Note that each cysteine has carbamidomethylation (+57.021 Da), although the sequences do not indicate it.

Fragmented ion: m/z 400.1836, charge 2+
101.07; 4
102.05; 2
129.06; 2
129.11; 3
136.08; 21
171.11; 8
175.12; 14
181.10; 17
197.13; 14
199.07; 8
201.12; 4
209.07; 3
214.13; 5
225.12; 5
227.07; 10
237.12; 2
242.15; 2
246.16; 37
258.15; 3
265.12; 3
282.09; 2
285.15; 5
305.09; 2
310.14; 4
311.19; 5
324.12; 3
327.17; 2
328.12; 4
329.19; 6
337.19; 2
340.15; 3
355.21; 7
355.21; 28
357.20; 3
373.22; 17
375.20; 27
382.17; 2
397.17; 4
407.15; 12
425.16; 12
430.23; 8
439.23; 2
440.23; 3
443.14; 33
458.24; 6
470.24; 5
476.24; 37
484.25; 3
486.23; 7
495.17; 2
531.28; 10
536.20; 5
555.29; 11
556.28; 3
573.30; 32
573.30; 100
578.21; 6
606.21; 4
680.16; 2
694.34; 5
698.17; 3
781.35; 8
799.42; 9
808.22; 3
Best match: (-17.03)-QDPTEAR (very high)
Chemical formula: C32H50N10O14
Calculated monoisotopic mass: 798.3508 Da
Intensity explained: 44%
Cleavages seen: 5 of 6
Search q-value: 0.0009
Organism: Ornithodoros moubata
Marked peaks:
imm(Q) 101.07
imm(E) 102.05
y1+ 175.12
a2+ 199.07
b2+ 227.07
y2+ 246.16
b3+ 324.12
y3+ 375.20
b4-H2O+ 407.15
y4-H2O+ 458.24
y4+ 476.24
b5-H2O+ 536.20
y5-H2O+ 555.29
y5+ 573.30

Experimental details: The specimen is from Ornithodoros moubata. Conditions of this sample: material: saliva; time: adult. The proteins had been digested by trypsin. The data come from TripleTOF 6600.